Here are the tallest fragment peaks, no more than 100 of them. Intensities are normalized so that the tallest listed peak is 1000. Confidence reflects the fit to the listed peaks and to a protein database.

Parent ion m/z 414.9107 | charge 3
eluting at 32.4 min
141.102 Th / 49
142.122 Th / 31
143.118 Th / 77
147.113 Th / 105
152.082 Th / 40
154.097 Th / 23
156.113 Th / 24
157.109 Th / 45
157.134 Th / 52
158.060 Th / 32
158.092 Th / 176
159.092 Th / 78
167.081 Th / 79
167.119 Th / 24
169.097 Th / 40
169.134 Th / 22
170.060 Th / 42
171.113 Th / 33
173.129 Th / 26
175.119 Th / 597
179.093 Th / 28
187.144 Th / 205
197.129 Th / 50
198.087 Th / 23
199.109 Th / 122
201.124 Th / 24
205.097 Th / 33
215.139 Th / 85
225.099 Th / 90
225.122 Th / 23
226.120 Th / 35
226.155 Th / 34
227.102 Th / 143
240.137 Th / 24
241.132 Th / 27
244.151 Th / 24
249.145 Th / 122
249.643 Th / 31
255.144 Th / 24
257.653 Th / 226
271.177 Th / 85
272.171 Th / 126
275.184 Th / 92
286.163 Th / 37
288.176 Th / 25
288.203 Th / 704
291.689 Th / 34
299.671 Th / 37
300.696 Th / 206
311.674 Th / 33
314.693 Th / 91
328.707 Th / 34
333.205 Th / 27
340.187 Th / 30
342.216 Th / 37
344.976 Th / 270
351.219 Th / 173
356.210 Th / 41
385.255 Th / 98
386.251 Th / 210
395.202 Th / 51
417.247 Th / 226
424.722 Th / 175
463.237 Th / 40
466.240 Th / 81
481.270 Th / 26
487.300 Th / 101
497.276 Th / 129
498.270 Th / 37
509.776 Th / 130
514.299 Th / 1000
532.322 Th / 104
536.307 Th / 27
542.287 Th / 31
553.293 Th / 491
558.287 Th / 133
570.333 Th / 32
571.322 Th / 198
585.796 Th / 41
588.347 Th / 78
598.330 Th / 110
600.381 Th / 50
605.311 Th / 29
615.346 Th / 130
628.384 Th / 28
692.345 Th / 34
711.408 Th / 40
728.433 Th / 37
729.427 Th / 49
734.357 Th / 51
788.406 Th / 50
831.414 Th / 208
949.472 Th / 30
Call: RTKELTPELR - confident, 99%
PTMs: none; Bond coverage: 7 of 9; From protein: Lipocalin 2 (LCN2, A0A9L0SLH9); Protein positions: 268-277; Taxon: Equus caballus; Measured neutral mass: 1241.710 Da; Stretches of unproven order: R1-K3
Interpreted peaks:
157.109  y1-18
158.092  y1-17
171.113  internal TP-28
175.119  y1
187.144  internal LT-28
197.129  internal LT-18
199.109  internal TP
215.139  internal LT
227.102  internal PE
241.132  b2-17
249.145  b4-18(2+)
257.653  y4(2+)
271.177  y2-17
288.203  y2
314.693  b5(2+)
340.187  internal PEL
356.210  b6-18(2+)
386.251  b3
417.247  y3
498.270  b4-17
514.299  y4
600.381  a5
615.346  y5
628.384  b5
728.433  y6
729.427  b6

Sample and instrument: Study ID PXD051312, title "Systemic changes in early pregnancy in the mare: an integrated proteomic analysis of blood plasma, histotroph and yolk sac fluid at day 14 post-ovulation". organism=Equus caballus. Proteolysis: trypsin. Tandem mass spectra were obtained by HCD.